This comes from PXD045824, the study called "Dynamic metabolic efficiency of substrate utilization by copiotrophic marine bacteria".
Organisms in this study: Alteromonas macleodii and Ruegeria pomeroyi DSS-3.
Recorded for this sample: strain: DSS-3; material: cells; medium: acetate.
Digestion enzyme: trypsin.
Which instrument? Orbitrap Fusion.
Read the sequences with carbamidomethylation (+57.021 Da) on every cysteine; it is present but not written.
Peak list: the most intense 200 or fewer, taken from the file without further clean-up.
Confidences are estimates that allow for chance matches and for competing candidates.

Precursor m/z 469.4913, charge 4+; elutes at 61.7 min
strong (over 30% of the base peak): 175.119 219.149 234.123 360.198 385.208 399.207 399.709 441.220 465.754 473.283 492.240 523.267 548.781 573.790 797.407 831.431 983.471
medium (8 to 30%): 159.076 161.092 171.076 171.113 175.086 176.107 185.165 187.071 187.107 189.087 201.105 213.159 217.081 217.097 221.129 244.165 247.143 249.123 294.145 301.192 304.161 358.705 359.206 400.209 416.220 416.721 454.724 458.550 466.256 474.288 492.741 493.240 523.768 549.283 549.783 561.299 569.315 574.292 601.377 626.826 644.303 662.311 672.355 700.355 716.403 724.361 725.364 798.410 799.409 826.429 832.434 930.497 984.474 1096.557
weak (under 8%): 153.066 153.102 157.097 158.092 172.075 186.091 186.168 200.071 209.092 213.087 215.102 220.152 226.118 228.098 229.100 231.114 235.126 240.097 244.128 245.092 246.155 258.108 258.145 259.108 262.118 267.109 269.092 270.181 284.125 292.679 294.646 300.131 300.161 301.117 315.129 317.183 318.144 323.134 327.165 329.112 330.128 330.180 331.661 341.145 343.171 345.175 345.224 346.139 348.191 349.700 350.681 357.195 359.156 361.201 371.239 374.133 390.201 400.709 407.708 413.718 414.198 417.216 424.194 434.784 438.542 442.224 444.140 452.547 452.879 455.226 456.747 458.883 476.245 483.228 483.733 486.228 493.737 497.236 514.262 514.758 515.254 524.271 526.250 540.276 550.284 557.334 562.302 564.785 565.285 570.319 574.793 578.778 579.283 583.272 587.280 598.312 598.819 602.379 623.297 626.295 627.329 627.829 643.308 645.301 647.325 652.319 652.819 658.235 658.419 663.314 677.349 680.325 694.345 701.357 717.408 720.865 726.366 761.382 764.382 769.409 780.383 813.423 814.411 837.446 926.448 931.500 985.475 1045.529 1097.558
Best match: VFTSSTGVIGEPMKHER (prob. 99%)
Monoisotopic mass: 1873.9356 Da
Precursor mass error: +0.2 ppm
Cleavages seen: 15 of 16
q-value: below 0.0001
From protein: Arginine biosynthesis bifunctional protein ArgJ (argJ, Q5LWL6)
Residues: 120-136
Species: Ruegeria pomeroyi
Measured neutral mass: 1873.936 Da
Peak annotations: 157.10 = int(GV) | 158.09 = y(1)-17 | 159.08 = int(TG) | 161.09 = int(TS-28) | 171.08 = int(TS-18) | 171.11 = int(IG) | 175.12 = y(1) | 187.07 = int(GE) | 189.09 = int(TS) | 201.11 = int(PM-28) | 219.15 = a(2) | 220.15 = a(2) 13C | 221.13 = int(FT-28) | 229.10 = int(PM) | 231.11 = int(FT-18) | 234.12 = y(5)^3 | 247.14 = b(2) | 249.12 = int(FT) | 258.15 = int(TGV) | 267.11 = int(HE) | 270.18 = int(GVI) | 284.13 = int(GEP) | 304.16 = y(2) | 330.18 = b(3)-18 | 345.18 = int(STGV) | 348.19 = b(3) | 350.68 = y(5)^2 | 357.20 = int(PMK) | 390.20 = y(6)-18^2 | 399.21 = y(6)^2 | 399.71 = y(6)^2 13C | 400.21 = y(6)^2 13C2 | 400.71 = y(6)^2 13C3 | 417.22 = b(4)-18 | 424.19 = y(3)-17 | 441.22 = y(3) | 442.22 = y(3) 13C | 454.72 = y(7)-18^2 | 455.23 = y(7)-18^2 13C | 492.24 = y(8)^2 | 492.74 = y(8)^2 13C | 493.24 = y(8)^2 13C2 | 548.78 = y(9)^2 | 549.28 = y(9)^2 13C | 549.78 = y(9)^2 13C2 | 550.28 = y(9)^2 13C3 | 569.32 = y(4) | 570.32 = y(4) 13C | 598.31 = y(10)^2 | 598.82 = y(10)^2 13C | 623.30 = b(6) | 626.83 = y(11)^2 | 627.33 = y(11)^2 13C | 627.83 = y(11)^2 13C2 | 662.31 = b(7)-18 | 663.31 = b(7)-18 13C | 677.35 = y(12)^2 | 680.33 = b(7) | 700.36 = y(5) | 701.36 = y(5) 13C | 720.87 = y(13)^2 | 761.38 = b(8)-18 | 764.38 = y(14)^2 | 780.38 = y(6)-17 | 797.41 = y(6) | 798.41 = y(6) 13C | 799.41 = y(6) 13C2 | 926.45 = y(7) | 983.47 = y(8) | 984.47 = y(8) 13C | 985.48 = y(8) 13C2 | 1096.56 = y(9) | 1097.56 = y(9) 13C
Another precursor seems to contribute: VLYSEIGR/2 at m/z 468.76, with 213.16 = b(2) | 345.22 = y(3) | 561.30 = y(5) | 724.36 = y(6) | 837.45 = y(7)